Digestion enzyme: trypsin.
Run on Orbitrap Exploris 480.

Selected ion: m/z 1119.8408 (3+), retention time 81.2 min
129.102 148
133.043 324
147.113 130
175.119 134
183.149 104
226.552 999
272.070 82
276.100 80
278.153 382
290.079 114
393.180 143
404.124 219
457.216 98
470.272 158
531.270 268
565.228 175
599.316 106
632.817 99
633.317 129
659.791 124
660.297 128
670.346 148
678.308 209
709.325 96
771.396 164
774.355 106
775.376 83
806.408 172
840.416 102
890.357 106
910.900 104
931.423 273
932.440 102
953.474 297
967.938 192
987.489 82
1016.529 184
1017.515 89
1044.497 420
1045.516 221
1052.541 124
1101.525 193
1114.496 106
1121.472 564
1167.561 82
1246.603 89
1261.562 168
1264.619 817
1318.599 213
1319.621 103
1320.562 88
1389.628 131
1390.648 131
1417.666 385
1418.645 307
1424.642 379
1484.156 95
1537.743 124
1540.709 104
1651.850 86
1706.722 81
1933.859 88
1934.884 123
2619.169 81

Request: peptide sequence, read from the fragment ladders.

The precursor appears at m/z 1119.8408 with charge 3+; its neutral mass is 3356.501 Da.

The y series goes from the C-terminus, and its starting value is water plus a proton (19.018):
y1 147.113: +128.095 = K
y2 278.153: +131.040 = M
y3 393.180: +115.027 = D
y5 565.228: +172.048 = a gap (could be D + G, in either order)
y6 678.308: +113.080 = L/I
y7 806.408: +128.100 = K
y8 953.474: +147.066 = F
y9 1052.541: +99.067 = V
y10 1167.561: +115.020 = D
y11 1264.619: +97.058 = P
y12 1424.642: +160.023 = C(+57.02)
y13 1537.743: +113.101 = L/I
Between the last y ion and the whole peptide (MH+): 1819.76 = residues left unassigned

In the b series, reading runs from the N-terminus and begins at a proton (1.007):
b? 470.272: +469.265 = residues left unassigned
b? 599.316: +129.044 = E
b? 670.346: +71.030 = A
b? 771.396: +101.050 = T
b? 931.423: +160.027 = C(+57.02)
b? 1044.497: +113.074 = L/I
b? 1101.525: +57.028 = G
b? 1261.562: +160.037 = C(+57.02)
b? 1318.599: +57.037 = G
b? 1417.666: +99.067 = V
b? 1706.722: +289.056 = a gap (could be C(+57.02) + E, in either order)
b? 1933.859: +227.137 = a gap (could be A + R, or L/I + N, or Q + V, in either order)

From b 1706.722, y 1537.743 and the neutral mass: 114.05 = N

These singly charged ions give only part of the sequence: <469.265>EATC[+57.0215]LGC[+57.0215]GV<289.056>NLC[+57.0215]PDVFKL<172.048>DMK. Read L as L or I.

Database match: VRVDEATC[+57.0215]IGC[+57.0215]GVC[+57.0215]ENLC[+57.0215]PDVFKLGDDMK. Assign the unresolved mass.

Gap 469.265 -> VRVD (469.265)
Gap 289.056 -> C[+57.0215]E (289.073)
Gap 172.048 -> GD (172.048)
Calculated mass 3356.497 Da; observed 3356.501 Da.

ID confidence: 99%
Peak assignments: y_1 147.113, y_2 278.153, y_3 393.180, y_5 565.228, y_6 678.308, y_7 806.408, y_8 953.474, y_9 1052.541, y_10 1167.561, y_11 1264.619, y_11^2 632.817, y_12 1424.642, y_13 1537.743, b_4 470.272, b_5 599.316, b_6 670.346, b_7 771.396, b_8 931.423, b_9 1044.497, b_10 1101.525, b_11 1261.562, b_12 1318.599, b_12^2 659.791, b_13 1417.666, b_13^2 709.325, b_15 1706.722, b_16^2 910.900, b_17 1933.859, b_27^2 1540.709, y_1-H2O 129.102, y_6-H2O 660.297, y_11-H2O 1246.603, b_8-H2O^2 457.216, C[+57.0215]E-H2O internal 272.070, C[+57.0215]E internal 290.079, C[+57.0215]EN internal 404.124, immonium C(cam) 133.043, y_11^2 isotope 633.317